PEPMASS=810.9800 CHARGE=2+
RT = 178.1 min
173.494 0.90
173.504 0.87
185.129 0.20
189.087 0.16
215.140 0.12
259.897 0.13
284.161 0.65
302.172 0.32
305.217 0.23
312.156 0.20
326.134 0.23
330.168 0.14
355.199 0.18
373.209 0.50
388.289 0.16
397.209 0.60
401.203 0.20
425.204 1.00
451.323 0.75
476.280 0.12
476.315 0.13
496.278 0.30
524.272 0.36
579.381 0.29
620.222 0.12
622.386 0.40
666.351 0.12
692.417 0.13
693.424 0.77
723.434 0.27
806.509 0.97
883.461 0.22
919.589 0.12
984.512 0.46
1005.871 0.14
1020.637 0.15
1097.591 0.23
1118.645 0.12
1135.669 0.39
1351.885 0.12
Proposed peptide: TSIAIDTIINQK(tmtpro) [0.99]
Modifications: a TMTpro tag on K12 | Molecular formula: C65[13C]7H126N16[15N]2O23 | Backbone bonds with an ion: 10 of 11 | Taxon: Mus musculus | Measured neutral mass: 1619.945 Da | Order not fixed by the main ion series: T1-S2
Assignments: 451.323: y1+, 579.381: y2+, 693.424: y3+, 806.509: y4+, 919.589: y5+, 1020.637: y6+, 1135.669: y7+, 189.087: b2+, 302.172: b3+, 373.209: b4+, 1118.645: y7-NH3+, 284.161: b3-H2O+, 355.199: b4-H2O+, 312.156: int(IDT-H2O), 330.168: int(IDT), 401.203: int(AIDT), 305.217: cleaved tag

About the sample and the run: This one is from Mus musculus. The digestion used trypsin. Spectra from Orbitrap Fusion, fragmentation method HCD.